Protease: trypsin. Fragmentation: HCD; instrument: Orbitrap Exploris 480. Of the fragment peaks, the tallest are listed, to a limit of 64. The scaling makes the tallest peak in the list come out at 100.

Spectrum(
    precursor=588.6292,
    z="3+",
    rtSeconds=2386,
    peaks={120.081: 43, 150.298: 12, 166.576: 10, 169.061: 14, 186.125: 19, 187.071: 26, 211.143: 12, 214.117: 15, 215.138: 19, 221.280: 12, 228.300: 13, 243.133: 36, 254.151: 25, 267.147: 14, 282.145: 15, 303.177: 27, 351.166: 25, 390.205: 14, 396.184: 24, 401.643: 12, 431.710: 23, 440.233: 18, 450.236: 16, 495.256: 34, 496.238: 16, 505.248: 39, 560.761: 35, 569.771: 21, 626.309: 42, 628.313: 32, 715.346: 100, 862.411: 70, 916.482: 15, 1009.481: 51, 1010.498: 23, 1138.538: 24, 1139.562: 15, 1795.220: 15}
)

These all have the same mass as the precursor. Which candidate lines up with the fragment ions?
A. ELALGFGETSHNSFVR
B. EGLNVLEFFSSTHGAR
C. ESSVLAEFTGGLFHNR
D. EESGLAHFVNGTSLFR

B
b and y ions matched: 1 for A, 12 for B, 0 for C and 0 for D.

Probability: 0.99
Fragment matches:
Imm-F 120.08
b2-H2O 169.06
int. NV-CO 186.13
b2 187.07
int. NV 214.12
int. LE-CO 215.14
int. LE 243.13
b3-H2O 282.15
y3 303.18
b4-H2O 396.18
y8 2+ 431.71
y4 440.23
b5-H2O 495.26
b5-NH3 496.24
y9 2+ 505.25
y10-H2O 2+ 560.76
y10 2+ 569.77
y11 2+ 626.31
y6 628.31
y7 715.35
y8 862.41
y9 1009.48
y10 1138.54